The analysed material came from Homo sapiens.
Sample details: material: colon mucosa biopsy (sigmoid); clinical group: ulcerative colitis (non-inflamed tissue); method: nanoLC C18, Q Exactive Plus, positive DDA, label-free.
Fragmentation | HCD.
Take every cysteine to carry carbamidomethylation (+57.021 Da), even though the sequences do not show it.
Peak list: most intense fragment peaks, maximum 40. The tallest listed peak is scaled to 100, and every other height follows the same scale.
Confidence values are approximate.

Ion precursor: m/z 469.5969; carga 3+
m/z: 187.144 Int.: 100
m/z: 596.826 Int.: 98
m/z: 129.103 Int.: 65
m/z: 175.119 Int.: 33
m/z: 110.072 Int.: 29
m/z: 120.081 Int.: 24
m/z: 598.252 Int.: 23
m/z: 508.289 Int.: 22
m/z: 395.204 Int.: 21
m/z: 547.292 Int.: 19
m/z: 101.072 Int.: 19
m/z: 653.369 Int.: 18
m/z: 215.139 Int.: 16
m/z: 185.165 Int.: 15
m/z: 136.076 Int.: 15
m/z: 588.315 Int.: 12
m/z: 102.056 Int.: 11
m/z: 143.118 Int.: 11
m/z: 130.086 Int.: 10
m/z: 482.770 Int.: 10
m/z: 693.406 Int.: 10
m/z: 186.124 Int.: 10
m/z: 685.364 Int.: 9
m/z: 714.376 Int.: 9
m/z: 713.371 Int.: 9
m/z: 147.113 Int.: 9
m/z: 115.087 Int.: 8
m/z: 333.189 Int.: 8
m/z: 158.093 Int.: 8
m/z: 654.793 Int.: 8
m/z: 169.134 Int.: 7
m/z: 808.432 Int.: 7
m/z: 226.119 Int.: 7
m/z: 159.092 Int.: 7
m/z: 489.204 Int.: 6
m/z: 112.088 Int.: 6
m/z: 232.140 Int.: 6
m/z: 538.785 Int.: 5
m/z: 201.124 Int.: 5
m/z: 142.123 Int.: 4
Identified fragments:
102.06: imm. E
112.09: imm. R-NH3
136.08: imm. Y
158.09: y1-NH3
175.12: y1
186.12: internal GK
187.14: a2
215.14: b2
232.14: y2
395.20: y3
482.77: y8²⁺
508.29: y4
547.29: y9²⁺
596.83: y10²⁺
653.37: y11²⁺
693.41: y6
714.38: b6
808.43: y7
Leading candidate: TLVERDGKLYGR
Estimated probability: 99%
Monoisotopic mass: 1405.7678 Da
Error: +0.8 ppm
Intensity explained: 58%
Protein: Cytosolic non-specific dipeptidase (CNDP2, Q96KP4)
Species: Homo sapiens
Stretches of unproven order: G7-K8